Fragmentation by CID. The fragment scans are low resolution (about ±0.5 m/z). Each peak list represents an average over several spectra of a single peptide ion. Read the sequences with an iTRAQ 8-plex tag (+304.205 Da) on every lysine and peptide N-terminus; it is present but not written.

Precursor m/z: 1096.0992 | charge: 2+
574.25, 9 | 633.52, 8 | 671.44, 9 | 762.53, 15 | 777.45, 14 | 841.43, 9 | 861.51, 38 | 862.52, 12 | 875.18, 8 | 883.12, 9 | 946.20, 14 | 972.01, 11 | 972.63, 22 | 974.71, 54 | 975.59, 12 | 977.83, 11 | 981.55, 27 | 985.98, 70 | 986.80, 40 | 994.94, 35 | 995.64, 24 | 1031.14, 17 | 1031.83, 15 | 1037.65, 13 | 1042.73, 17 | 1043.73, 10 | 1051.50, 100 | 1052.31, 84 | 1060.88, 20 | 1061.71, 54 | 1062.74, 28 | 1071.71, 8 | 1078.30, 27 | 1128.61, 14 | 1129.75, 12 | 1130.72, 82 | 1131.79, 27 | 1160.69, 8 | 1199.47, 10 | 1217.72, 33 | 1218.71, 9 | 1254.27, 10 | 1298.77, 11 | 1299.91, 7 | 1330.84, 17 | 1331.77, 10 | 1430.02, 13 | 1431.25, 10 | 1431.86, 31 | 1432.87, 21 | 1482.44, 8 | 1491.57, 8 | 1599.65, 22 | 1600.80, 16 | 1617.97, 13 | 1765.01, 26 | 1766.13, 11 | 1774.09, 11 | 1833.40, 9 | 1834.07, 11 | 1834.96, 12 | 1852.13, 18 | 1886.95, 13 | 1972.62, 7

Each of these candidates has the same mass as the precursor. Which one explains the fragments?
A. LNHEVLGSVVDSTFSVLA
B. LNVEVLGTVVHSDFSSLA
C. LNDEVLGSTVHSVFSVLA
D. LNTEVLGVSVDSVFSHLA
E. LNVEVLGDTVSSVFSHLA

The answer is D. Match counts for b and y ions: 5 for A, 8 for B, 5 for C, 20 for D and 10 for E.

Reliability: 0.99
Labelled peaks:
ion	m/z
y5	574.25
b3	633.52
b4	762.53
b5	861.51
b5 iso1	862.52
y9 or b6	974.71
b7	1031.83
y10	1061.71
y10 iso1	1062.74
b8	1130.72
b8 iso1	1131.79
y11	1160.69
y12	1217.72
y12 iso1	1218.71
b10-H2O	1298.77
y13	1330.84
y13 iso1	1331.77
y14	1430.02
b11	1431.86
b11 iso1	1432.87
b13	1617.97
b14	1765.01
b14 iso1	1766.13
y17	1774.09
b15-H2O	1834.07
b15-H2O iso1	1834.96
b15	1852.13